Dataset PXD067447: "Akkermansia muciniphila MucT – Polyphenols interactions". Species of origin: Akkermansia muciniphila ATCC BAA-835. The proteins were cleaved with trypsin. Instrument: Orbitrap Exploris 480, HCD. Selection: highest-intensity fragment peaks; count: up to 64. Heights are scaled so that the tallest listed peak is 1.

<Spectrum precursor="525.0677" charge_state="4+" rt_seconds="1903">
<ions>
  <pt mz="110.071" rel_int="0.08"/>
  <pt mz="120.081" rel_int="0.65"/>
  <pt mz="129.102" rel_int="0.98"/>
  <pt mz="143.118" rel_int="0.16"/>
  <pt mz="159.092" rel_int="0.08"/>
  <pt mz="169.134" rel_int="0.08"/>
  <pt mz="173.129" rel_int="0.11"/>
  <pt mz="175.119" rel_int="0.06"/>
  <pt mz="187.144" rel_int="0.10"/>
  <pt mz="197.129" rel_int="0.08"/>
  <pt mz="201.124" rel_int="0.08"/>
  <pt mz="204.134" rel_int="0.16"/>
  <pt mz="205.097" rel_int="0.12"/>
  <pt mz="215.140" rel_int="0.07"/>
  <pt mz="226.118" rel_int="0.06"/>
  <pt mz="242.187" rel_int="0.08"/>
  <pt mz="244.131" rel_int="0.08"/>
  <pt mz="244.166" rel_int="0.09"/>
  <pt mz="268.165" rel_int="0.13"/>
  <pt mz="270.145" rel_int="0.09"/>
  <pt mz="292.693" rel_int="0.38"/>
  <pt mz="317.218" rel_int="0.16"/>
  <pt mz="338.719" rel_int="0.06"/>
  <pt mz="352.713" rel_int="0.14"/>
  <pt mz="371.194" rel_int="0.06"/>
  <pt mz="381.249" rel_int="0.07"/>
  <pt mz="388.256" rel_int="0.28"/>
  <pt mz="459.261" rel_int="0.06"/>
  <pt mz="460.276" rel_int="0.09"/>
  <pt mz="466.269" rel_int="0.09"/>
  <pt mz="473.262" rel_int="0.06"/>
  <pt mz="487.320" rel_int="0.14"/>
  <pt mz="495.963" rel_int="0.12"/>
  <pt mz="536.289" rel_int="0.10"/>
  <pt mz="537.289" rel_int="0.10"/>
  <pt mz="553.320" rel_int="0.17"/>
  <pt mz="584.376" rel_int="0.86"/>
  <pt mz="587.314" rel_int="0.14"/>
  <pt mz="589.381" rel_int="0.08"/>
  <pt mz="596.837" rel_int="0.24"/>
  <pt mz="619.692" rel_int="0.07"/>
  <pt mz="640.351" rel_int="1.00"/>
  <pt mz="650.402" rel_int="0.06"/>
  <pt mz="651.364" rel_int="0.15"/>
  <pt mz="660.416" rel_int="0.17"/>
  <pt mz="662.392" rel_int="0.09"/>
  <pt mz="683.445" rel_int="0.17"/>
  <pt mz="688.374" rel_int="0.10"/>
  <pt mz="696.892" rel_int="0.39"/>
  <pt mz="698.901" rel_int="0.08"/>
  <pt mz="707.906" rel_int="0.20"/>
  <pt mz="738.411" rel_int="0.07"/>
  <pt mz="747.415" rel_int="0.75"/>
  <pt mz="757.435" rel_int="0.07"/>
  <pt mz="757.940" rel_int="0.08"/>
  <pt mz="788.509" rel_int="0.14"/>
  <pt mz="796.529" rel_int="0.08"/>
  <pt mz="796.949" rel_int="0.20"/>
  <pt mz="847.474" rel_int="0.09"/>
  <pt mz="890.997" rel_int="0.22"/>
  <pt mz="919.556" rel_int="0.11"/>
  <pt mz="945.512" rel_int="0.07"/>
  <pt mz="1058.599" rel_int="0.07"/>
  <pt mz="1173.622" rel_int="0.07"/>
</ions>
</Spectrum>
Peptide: LKNGKDAAFLDKLVPVALGK 99%
PTMs: none
Elemental formula: C97H165N25O26
Monoisotopic mass: 2096.2358 Da
Error: +2.8 ppm
Intensity explained: 49%
Backbone bonds with an ion: 12 of 19
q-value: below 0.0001
Taxon: Akkermansia muciniphila
Order taken from the database: L1-K2, N3-A8, G19-K20
What each peak is: 204.13 [y2], 317.22 [y3], 388.26 [y4], 487.32 [y5], 244.17 [y5^2+], 584.38 [y6], 292.69 [y6^2+], 683.45 [y7], 796.53 [y8], 650.40 [y12^2+], 242.19 [b2], 945.51 [b9], 473.26 [b9^2+], 1058.60 [b10], 1173.62 [b11], 587.31 [b11^2+], 651.36 [b12^2+], 707.91 [b13^2+], 757.44 [b14^2+], 129.10 [y1-18], 698.90 [b13-18^2+], 796.95 [b15-18^2+], 268.17 [int. PVA], 381.25 [int. PVAL], 120.08 [immonium F], 757.94 [b14^2+ 13C]
Another precursor seems to contribute: FGISTVTISSWMKASKAKR (4+), giving 175.12 [y1], 205.10 [b2], 589.38 [y5], 660.42 [y6], 788.51 [y7], 919.56 [y8]